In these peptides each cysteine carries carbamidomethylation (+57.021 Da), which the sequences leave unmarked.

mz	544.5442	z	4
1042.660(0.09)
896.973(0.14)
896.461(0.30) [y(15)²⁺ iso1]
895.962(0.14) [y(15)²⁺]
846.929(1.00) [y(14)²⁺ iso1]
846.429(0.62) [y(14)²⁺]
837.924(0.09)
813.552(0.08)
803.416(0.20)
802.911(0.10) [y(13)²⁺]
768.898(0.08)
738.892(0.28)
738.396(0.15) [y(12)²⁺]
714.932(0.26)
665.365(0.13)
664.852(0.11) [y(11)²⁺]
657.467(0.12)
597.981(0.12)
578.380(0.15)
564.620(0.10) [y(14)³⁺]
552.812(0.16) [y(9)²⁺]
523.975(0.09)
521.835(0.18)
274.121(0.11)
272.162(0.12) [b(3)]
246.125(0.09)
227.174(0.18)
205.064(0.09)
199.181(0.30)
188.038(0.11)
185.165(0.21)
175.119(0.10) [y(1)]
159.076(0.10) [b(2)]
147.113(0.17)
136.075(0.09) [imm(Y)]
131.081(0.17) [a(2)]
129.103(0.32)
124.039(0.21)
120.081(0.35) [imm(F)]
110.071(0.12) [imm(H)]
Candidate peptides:
1) SAILVSEFSHPRELASYIR [99%]
Molecular formula: C98H155N27O29
Matched intensity: 50%
Backbone bonds with an ion: 9 of 18

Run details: Conditions of this sample: run type: standard. Precursors were fragmented using HCD. No biological sample was used; the peptides were synthesised.